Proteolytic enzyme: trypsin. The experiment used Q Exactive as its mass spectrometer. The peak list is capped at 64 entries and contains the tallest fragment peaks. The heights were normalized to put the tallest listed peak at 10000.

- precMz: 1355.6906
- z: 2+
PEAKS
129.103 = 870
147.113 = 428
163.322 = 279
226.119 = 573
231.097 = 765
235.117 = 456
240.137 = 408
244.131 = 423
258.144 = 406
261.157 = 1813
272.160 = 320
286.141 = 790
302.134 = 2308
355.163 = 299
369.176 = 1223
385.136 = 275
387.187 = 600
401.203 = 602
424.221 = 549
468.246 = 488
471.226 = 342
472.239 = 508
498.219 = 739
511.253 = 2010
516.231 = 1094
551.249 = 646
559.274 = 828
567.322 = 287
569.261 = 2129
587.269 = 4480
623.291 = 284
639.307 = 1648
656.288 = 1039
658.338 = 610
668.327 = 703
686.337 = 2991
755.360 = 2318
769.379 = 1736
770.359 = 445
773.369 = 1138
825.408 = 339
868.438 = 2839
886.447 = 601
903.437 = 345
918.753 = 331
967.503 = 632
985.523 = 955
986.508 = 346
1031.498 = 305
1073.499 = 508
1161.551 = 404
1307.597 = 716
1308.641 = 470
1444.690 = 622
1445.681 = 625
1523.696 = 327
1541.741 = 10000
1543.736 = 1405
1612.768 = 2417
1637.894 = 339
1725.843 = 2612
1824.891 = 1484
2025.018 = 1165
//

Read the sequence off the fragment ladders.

The precursor sits at m/z 1355.6906 with charge 2+, so the neutral mass is 2709.367 Da.

y series, read from the C-terminus, starting from water plus a proton (19.018):
y1 147.113: +128.095 = K
y2 261.157: +114.044 = N
y3 424.221: +163.064 = Y
y4 511.253: +87.032 = S
y5 639.307: +128.054 = Q
y7 825.408: +186.101 = possibly S + V (order not shown)
y 1444.690: +619.282 = an unread stretch
y 1541.741: +97.051 = P
y 1612.768: +71.027 = A
y 1725.843: +113.075 = L/I
y 2025.018: +299.175 = possibly L/I + W (order not shown)
Remaining mass between the last y ion and MH+: 685.36 = an unread stretch

We read the b series from the N-terminus, starting from a proton (1.007):
b 286.141: +285.134 = possibly E + R, or V + W (order not shown)
b 387.187: +101.046 = T
b 516.231: +129.044 = E
b 587.269: +71.038 = A
b 686.337: +99.068 = V
b 773.369: +87.032 = S
b 886.447: +113.078 = L/I
b 985.523: +99.076 = V

Putting the steps together: <285.134>TEAVSLVLAP<619.282><186.101>QSYNK. This is not a full sequence. L = Leu or Ile.

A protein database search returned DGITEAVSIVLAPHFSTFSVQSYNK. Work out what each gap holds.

285.134 Da is DGI, whose residues add up to 285.132.
619.282 Da is HFSTF, whose residues add up to 619.275.
186.101 Da is SV, whose residues add up to 186.100.
Calculated mass 2709.365 Da; observed 2709.367 Da.

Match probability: 0.99
Fragment ions: 129.103: y1-H2O, 147.113: y1, 231.097: int TE, 235.117: int PH, 244.131: y2-NH3, 258.144: a3, 261.157: y2, 272.160: int GIT, 286.141: b3, 302.134: int TEA, 369.176: b4-H2O, 387.187: b4, 401.203: int GITE, 424.221: y3, 498.219: b5-H2O, 511.253: y4, 516.231: b5, 559.274: a6, 569.261: b6-H2O, 587.269: b6, 639.307: y5, 658.338: a7, 668.327: b7-H2O, 686.337: b7, 755.360: b8-H2O, 773.369: b8, 825.408: y7, 868.438: b9-H2O, 886.447: b9, 967.503: b10-H2O, 985.523: b10, 1444.690: y12, 1445.681: y12 isotope, 1541.741: y13, 1612.768: y14, 1725.843: y15, 2025.018: y18